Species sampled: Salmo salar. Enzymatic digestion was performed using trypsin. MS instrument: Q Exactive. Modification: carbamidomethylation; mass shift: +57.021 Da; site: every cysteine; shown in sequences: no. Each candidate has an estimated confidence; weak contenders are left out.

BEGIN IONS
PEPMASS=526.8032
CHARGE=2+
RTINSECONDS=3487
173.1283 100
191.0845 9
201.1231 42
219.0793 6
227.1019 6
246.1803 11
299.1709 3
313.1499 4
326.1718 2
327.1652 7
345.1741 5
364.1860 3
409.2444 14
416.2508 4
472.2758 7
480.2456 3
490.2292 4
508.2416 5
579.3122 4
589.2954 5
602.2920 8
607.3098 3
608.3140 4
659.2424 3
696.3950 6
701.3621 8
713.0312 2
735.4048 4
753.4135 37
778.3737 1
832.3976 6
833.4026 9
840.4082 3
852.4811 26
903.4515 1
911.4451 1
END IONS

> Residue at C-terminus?
K = lysine.

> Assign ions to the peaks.
173.1283 is a(2), 201.1231 is b(2), 246.1803 is y(2), 345.1741 is internal GSSI, 364.1860 is internal SIY, 409.2444 is y(3), 696.3950 is y(6), 735.4048 is y(7)-H2O, 753.4135 is y(7), 852.4811 is y(8)

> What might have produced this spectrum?
SLVGSSIYVK - very strong

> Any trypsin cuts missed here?
There are none.

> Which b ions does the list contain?
b2.

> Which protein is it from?
Venom factor isoform X1 (LOC106592053, A0ABM3DZ83), residues 357 to 366.